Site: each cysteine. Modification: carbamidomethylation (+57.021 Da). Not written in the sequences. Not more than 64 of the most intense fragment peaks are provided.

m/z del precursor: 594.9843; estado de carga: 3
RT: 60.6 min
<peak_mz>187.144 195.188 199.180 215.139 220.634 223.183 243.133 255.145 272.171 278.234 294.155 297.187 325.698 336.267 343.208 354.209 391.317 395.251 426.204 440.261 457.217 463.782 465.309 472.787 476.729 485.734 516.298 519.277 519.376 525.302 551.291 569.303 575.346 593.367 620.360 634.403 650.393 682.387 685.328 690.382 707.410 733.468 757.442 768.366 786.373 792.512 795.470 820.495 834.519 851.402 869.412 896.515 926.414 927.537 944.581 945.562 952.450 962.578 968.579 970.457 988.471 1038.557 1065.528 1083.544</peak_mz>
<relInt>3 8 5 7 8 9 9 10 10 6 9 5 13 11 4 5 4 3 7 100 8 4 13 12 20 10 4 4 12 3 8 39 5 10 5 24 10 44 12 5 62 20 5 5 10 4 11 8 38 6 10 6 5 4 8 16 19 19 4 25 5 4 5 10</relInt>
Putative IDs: {"[+43.0058]-IHYLDTTTLIEPAPR": "99%"}
Mods: carbamylation on the N-terminus | Theoretical neutral mass: 1781.9312 Da | Precursor error: -0.1 ppm | Source protein: Crk-like protein (CRKL, P46109) | Position in protein: 90-104 | Species: Homo sapiens | Residues the ladder does not order: I1-H2, L4-D5, P14-R15
Fragment assignments: 272.17: y2 | 343.21: y3 | 440.26: y4 | 220.63: y4^2+ | 569.30: y5 | 682.39: y6 | 795.47: y7 | 896.52: y8 | 294.16: b2 | 457.22: b3 | 685.33: b5 | 786.37: b6 | 988.47: b8 | 255.15: y2-NH3 | 768.37: b6-H2O | 869.41: b7-H2O | 970.46: b8-H2O | 485.73: b8-H2O^2+ | 1083.54: b9-H2O | 187.14: internal TL-CO | 215.14: internal TL | 243.13: internal IE

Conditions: The sample is from Homo sapiens. Digestion protease: trypsin. The spectra were recorded with HCD fragmentation.